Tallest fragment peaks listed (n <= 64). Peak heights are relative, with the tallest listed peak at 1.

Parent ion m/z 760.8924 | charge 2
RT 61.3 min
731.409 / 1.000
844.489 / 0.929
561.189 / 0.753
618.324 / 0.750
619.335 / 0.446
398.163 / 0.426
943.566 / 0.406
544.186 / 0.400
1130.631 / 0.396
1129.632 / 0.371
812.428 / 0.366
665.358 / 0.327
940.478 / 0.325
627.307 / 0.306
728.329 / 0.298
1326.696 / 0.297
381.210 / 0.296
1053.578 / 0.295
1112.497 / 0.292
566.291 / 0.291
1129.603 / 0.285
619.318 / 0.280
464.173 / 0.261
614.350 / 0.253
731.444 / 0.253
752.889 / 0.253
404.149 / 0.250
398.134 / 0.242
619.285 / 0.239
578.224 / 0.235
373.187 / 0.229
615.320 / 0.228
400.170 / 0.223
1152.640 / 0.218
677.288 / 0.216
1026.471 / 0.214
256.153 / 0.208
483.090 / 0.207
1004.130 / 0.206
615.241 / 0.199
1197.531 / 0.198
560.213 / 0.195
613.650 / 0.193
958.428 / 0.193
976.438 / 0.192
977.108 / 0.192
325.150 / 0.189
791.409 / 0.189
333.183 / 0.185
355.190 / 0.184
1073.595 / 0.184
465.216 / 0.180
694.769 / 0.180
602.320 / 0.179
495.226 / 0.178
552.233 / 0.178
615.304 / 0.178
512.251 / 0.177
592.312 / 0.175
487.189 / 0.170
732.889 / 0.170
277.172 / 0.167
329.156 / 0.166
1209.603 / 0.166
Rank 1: GGYNGEVILGDIWK
P(correct): 90%
Competing matches: none
Modifications: none | Precursor mass error: +2.1 ppm | Share of listed intensity explained: 29% | Bond coverage: 5 of 13 | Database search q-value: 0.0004 | Protein: Kelch domain-containing protein 10 (KLHDC10, Q6PID8) | Position in protein: 332-345 | Protein's organism: Homo sapiens | Precursor neutral mass: 1519.770 Da | Termini: one end was not made by the enzyme | Residues the ladder does not order: G1-N4, G5-E6, G10-K14
Marked peaks: {"560.213": "b(6)-H2O", "561.189": "b(6)-NH3", "578.224": "b(6)", "618.324": "y(5)", "677.288": "b(7)", "731.409": "y(6)", "844.489": "y(7)", "943.566": "y(8)", "1129.632": "y(10)", "1130.631": "y(10) M+1"}

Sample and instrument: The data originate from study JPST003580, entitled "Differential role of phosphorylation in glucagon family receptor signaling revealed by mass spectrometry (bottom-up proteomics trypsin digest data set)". Organism: Homo sapiens. Recorded for this sample: strain: FreeStyle 293-F; material: cells; treatment: glucagon (1-29); dose: 1 µM; time: 10 min. Digest: trypsin.